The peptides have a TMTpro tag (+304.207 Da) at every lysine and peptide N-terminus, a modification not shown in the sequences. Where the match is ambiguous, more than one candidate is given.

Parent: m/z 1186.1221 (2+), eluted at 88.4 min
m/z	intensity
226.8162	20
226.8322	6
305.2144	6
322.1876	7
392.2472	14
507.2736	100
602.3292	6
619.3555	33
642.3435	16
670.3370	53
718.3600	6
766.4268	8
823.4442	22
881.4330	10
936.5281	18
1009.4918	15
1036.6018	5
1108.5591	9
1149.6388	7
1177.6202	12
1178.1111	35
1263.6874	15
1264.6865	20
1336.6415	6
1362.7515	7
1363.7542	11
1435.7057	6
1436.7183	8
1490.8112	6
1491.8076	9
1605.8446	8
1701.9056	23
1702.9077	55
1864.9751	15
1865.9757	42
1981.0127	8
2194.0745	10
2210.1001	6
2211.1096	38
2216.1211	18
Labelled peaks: {"b2+": 507.2736, "b3+": 670.3370, "y5+": 619.3555, "y15+": 1701.9056, "y7+": 823.4442, "y11+ 13C": 1264.6865, "y8+": 936.5281, "a3+": 642.3435, "y11+": 1263.6874, "b6+": 1009.4918, "y16+": 1864.9751, "b1+": 392.2472, "precursor-NH3++": 1177.6202, "b5+": 881.4330, "b7+": 1108.5591, "y13+ 13C": 1491.8076, "b10+ 13C": 1436.7183, "y6+": 766.4268, "y10+": 1149.6388, "y12+": 1362.7515, "y2+": 322.1876, "y5-NH3+": 602.3292, "whole tag": 305.2144, "b10+": 1435.7057, "b9+": 1336.6415, "y13+": 1490.8112}
Top candidate: SDYPNQVNNVLGFPSIFR (confidence 99%)
Chemical formula: C102[13C]7H164N26[15N]2O31
Calculated monoisotopic mass: 2370.2293 Da
Bond coverage: 13 of 17
Precursor neutral mass: 2370.230 Da

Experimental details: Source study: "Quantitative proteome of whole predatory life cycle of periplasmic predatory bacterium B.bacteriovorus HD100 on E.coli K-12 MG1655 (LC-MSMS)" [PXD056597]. Sample source (organism): Bdellovibrio bacteriovorus HD100. Sample conditions: strain: HD100 and K-12 MG1655; material: cell pellet; genotype: wild type; medium: Ca/HEPES buffer. Cleavage enzyme: trypsin. What were the spectra measured on? Orbitrap Fusion Lumos.